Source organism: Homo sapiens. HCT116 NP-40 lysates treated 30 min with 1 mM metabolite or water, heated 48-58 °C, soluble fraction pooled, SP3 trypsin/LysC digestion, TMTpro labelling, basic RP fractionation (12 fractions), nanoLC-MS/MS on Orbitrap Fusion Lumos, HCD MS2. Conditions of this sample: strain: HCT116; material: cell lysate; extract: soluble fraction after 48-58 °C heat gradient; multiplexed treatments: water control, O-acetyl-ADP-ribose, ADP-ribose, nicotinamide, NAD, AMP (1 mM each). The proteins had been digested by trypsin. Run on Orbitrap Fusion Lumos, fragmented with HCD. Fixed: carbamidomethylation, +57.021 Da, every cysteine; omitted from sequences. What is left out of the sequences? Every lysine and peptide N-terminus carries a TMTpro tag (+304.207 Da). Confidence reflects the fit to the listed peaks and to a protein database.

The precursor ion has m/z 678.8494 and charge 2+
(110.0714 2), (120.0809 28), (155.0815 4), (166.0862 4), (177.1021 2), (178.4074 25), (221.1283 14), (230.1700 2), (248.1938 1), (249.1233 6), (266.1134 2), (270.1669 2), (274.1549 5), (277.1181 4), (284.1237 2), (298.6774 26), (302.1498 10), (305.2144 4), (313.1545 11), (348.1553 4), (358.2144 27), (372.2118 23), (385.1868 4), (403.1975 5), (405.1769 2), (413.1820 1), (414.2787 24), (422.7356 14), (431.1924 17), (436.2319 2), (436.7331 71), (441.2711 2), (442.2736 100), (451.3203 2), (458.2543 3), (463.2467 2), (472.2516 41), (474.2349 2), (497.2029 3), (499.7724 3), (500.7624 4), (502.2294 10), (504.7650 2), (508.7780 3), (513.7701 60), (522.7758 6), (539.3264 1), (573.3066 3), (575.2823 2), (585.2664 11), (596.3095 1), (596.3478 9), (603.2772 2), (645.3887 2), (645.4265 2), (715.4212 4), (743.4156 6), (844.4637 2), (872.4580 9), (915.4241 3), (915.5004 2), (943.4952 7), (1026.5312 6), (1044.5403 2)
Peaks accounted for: y1 +F 166.0862, y2 +F 313.1545, y8 915.4241, b1 +H 442.2736, b2 +P 539.3264, b3 +G 596.3478, b4 +F 743.4156, b4 2+ 372.2118, b5 +E 872.4580, b5 2+ 436.7331, b6 +A 943.4952, b6 2+ 472.2516, b7 +T 1044.5403, b7 2+ 522.7758, b8 2+ +F 596.3095, b6-H2O 2+ 463.2467, b7-H2O 1026.5312, b7-H2O 2+ 513.7701, a1 414.2787, a4 715.4212, a5 844.4637, a6 915.5004, internal PG 155.0815, internal TF-CO 221.1283, internal TF 249.1233, internal FE 277.1181, internal PGF 302.1498, internal FEA 348.1553, internal GFEA 405.1769, internal PGFE 431.1924, internal PGFEA 502.2294, internal PGFEAT 603.2772, H immonium 110.0714, F immonium 120.0809, tag ion 305.2144
Assignment: HPGFEATFF
Confidence in the match: confident
Other contenders: none
PTMs: only the fixed ones
Explained intensity: 76%
Cleavages seen: 8 of 8
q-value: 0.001
Observed mass: 1355.684 Da
Specificity: one end was not made by the enzyme
Stretches of unproven order: none